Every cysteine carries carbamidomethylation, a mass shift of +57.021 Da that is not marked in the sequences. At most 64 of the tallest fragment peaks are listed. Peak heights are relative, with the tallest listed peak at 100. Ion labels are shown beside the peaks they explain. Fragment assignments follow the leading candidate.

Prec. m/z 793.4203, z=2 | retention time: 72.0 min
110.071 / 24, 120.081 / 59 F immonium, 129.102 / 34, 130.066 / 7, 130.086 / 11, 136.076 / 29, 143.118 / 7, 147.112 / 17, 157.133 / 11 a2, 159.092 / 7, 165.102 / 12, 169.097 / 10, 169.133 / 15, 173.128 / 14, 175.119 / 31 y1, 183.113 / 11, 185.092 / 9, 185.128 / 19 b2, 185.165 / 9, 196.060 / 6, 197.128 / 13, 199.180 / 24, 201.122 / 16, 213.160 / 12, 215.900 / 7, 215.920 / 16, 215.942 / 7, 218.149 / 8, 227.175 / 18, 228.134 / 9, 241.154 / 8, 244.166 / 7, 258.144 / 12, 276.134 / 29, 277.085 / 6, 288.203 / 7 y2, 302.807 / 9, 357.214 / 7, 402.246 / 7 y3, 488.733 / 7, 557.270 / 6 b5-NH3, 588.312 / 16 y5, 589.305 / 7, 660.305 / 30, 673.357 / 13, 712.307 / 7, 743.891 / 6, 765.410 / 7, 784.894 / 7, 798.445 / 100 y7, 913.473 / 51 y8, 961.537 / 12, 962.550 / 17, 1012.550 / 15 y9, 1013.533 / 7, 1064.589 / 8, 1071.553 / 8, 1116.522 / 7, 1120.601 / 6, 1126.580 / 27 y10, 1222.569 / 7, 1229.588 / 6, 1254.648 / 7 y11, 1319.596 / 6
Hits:
- LAFQNVDPLGENIR: 99%
Mods: none; Molecular formula: C70H112N20O22; Theoretical neutral mass: 1584.8260 Da; Explained intensity: 37%; Cleavages seen: 10 of 13; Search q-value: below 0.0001; Taxon: Mus musculus; Precursor neutral mass: 1584.826 Da; Order not fixed by the main ion series: L1-A2, P8-L9, G10-E11

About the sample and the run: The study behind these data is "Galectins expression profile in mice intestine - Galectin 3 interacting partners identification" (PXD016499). Sample: Mus musculus. The proteins underwent trypsin digestion. MS2 fragmentation method: HCD.